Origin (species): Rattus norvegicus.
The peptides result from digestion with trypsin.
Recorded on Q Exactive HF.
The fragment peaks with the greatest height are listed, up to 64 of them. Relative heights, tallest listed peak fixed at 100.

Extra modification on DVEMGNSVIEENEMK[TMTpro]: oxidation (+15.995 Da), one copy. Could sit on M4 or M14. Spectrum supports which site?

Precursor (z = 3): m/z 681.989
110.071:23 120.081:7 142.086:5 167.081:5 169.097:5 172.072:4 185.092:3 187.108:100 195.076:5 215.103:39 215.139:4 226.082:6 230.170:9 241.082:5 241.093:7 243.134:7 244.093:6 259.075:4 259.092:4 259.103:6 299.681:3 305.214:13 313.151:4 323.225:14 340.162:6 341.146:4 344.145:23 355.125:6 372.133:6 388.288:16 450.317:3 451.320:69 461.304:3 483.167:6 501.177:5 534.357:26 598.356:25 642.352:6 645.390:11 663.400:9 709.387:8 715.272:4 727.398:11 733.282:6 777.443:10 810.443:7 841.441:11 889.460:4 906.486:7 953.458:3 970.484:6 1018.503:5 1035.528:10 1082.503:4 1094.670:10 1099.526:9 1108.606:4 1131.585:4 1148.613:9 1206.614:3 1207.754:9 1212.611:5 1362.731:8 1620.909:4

The modification is assigned to M14: DVEMGNSVIEENEM[Oxidation]K[TMTpro]. It is M14, and not M4, that fits y_2 at 598.356, y_3 at 727.398 and y_4 at 841.441.

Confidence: almost certain
Peak identities: internal-GN 172.072, a_2 187.108, b_2 215.103, internal-IE-CO 215.139, internal-EN-H2O 226.082, internal-EE-H2O 241.082, internal-GNS-H2O 241.093, internal-IE 243.134, internal-EN 244.093, internal-EE 259.092, internal-GNS 259.103, y_2++ 299.681, intact tag 305.214, b_3 344.145, y_1 451.320, y_2-CH4SO 534.357, y_2 598.356, y_3-CH4SO 663.400, y_3-H2O 709.387, b_7-H2O 715.272, y_3 727.398, b_7 733.282, y_4-CH4SO 777.443, y_4 841.441, y_5-CH4SO 906.486, y_5-NH3 953.458, y_5 970.484, y_6-CH4SO 1035.528, y_6-NH3 1082.503, y_6 1099.526, y_7-CH4SO 1148.613, y_7 1212.611